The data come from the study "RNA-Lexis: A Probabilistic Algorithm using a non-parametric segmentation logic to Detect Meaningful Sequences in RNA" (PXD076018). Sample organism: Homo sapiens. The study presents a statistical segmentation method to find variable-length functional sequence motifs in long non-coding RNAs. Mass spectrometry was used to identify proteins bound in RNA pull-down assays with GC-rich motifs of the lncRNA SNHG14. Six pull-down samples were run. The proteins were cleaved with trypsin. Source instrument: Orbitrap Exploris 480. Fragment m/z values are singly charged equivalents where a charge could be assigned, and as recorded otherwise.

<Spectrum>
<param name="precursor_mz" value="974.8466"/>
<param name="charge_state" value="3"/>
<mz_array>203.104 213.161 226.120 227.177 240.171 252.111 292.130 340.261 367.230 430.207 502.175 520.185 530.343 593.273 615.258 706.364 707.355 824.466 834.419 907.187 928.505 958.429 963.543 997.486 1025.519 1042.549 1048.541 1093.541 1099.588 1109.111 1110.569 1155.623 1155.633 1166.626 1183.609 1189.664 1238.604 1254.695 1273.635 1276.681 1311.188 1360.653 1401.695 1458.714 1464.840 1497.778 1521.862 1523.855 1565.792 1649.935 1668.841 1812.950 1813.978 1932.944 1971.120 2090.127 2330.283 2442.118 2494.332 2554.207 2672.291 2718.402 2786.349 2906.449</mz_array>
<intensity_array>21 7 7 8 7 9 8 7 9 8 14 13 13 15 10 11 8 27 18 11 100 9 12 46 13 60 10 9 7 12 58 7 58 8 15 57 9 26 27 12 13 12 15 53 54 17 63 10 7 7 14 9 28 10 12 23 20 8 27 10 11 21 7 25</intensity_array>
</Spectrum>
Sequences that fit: {"[Carbamidomethyl]-FPQYLQYLYQGPIVLNPWDQVKR": "80%", "something else": "20%"}
Fragment annotation: IV internal at 213.16, PQ internal at 226.12, QY internal at 292.13, b3 at 430.21, y4 at 530.34, b4 at 593.27, b5 at 706.36, b6 at 834.42, y7 at 928.51, y16(2+) at 963.54, b7 at 997.49, y8-NH3 at 1025.52, y8 at 1042.55, b8-NH3 at 1093.54, y18(2+) at 1109.11, b8 at 1110.57, y9 at 1155.62, y10 at 1254.70, b9 at 1273.64, y21(2+) at 1311.19, b10 at 1401.70, b11 at 1458.71, y12 at 1464.84, y13 at 1521.86, y14 at 1649.94, b13 at 1668.84, y15 at 1812.95, y19 at 2330.28, y22 at 2718.40